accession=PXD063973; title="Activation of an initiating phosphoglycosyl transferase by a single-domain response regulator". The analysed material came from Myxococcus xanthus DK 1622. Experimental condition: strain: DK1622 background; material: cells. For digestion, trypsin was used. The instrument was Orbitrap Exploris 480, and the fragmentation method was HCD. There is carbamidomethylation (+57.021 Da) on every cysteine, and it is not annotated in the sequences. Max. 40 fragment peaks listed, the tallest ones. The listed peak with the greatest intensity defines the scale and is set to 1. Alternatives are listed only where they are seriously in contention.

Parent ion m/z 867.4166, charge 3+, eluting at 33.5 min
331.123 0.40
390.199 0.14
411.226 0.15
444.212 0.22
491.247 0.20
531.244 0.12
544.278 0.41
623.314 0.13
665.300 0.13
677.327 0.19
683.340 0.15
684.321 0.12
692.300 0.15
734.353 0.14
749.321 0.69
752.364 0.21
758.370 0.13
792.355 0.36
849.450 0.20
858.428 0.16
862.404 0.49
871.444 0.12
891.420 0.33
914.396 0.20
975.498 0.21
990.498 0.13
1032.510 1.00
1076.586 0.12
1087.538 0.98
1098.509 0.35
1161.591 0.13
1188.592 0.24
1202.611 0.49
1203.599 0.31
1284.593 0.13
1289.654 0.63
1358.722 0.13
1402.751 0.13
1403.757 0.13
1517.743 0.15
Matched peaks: {"390.199": "y3", "491.247": "y4", "677.327": "y5", "792.355": "y6", "891.420": "y7", "990.498": "y8", "1087.538": "y9", "544.278": "y9^2", "1188.592": "y10", "411.226": "b4", "1098.509": "b11", "1284.593": "b12"}
Hits:
1. LAPEPTETGMAWQTPVVDWTKDQ [0.99]
PTMs: none
Calculated monoisotopic mass: 2599.2265 Da
Precursor error: +0.6 ppm
Observed mass: 2599.228 Da
Order not shown by the fragments: L1-E4, P5-A11, K21-Q23